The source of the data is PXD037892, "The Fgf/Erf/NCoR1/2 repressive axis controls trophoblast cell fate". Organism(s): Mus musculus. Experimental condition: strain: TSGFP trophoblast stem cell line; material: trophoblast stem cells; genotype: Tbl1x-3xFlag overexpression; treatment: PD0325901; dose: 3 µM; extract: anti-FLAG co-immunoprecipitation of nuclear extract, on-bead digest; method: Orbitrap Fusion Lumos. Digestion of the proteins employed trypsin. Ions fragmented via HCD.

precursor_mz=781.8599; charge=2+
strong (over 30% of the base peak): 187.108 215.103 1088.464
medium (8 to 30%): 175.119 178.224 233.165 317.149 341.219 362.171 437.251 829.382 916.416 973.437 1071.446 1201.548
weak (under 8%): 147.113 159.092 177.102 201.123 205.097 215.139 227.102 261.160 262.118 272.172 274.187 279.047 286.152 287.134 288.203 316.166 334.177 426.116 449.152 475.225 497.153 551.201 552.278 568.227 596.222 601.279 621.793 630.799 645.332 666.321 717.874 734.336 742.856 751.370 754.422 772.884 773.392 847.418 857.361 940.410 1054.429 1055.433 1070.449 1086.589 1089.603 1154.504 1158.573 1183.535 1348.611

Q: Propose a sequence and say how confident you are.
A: DVFLN[+0.9840]GSYNDYVR
Probability correct: 99%

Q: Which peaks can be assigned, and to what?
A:
- y1, 175.119
- a2, 187.108
- b2, 215.103
- internal-FL-CO, 233.165
- internal-FL, 261.160
- y2, 274.187
- a3, 334.177
- b3, 362.171
- y3, 437.251
- y4, 552.278
- y10++, 601.279
- y5, 666.321
- b7, 734.336
- y6, 829.382
- y7, 916.416
- y8, 973.437
- y9-H2O, 1070.449
- y9-NH3, 1071.446
- y9, 1088.464
- y10-H2O, 1183.535
- y10, 1201.548
- y11, 1348.611